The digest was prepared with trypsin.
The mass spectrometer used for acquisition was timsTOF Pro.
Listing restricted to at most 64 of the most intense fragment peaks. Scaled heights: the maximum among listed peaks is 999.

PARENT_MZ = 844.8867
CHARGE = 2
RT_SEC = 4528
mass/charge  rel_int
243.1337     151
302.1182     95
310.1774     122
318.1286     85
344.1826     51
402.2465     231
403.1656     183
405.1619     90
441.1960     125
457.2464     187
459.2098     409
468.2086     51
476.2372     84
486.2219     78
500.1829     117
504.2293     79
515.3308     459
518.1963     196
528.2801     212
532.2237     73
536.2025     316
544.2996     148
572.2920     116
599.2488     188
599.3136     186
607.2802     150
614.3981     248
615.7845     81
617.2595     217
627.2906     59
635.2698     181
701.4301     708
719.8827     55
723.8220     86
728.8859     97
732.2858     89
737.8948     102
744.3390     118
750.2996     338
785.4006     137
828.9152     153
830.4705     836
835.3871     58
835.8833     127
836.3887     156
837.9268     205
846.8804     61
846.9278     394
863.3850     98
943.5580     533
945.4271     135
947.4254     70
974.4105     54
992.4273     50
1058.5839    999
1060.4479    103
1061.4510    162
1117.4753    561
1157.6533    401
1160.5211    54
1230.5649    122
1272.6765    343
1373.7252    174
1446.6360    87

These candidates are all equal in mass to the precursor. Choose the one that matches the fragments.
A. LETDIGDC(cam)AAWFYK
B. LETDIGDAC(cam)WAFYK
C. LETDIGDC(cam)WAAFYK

Candidate C: LETDIGDC(cam)WAAFYK. Compare the matched b and y ions: 15 for A, 15 for B and 17 for C.

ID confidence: confident, 99%
Peak annotations: 1117.48 (y9); 459.21 (b4); 528.28 (y4); 457.25 (y3); 599.31 (y5); 836.39 (prec-H2O^2 13C); 243.13 (b2); 607.28 (y10-NH3^2); 544.30 (a5); 785.40 (y6); 945.43 (y7); 835.88 (prec-H2O^2); 441.20 (b4-H2O); 310.18 (y2); 1230.56 (y10); 744.34 (b7); 572.29 (b5); 1060.45 (y8); 1446.64 (y12); 723.82 (y12^2); 615.78 (y10^2); 344.18 (b3)